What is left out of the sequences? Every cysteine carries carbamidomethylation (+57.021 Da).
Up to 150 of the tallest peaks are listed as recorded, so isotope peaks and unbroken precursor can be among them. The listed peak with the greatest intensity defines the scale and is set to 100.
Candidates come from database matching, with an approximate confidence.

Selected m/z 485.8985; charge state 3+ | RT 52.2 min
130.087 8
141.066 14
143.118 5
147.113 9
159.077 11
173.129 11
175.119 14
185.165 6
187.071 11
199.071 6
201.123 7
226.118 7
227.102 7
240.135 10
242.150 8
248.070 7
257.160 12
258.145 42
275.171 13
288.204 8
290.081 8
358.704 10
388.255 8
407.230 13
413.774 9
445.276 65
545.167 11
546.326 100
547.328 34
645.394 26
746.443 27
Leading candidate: ADSCEFTVTGLQK
Confidence: 99%
Mass error: +1.7 ppm
From protein: Titin (Ttn, A2ASS6)
Location: 14932-14944
Annotation: 546.326 [y5], 445.276 [y4], 258.145 [y2-NH3], 547.328 [y5 M+1], 746.443 [y7], 645.394 [y6], 275.171 [y2], 257.160 [y2-H2O], 545.167 [b5-H2O], 159.077 [a2], 187.071 [b2], 173.129 [internal-TV-CO], 147.113 [y1], 388.255 [y3], 130.087 [y1-NH3], 290.081 [internal-CE], 242.150 [internal-LQ], 248.070 [internal-SC], 201.123 [internal-TV]

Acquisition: The sample was obtained from Mus musculus. Experimental condition: material: soleus muscle fiber sarcoplasm, laser-microdissected; extract: tryptic digest. Protease: trypsin. Tandem mass spectra were obtained on Q Exactive.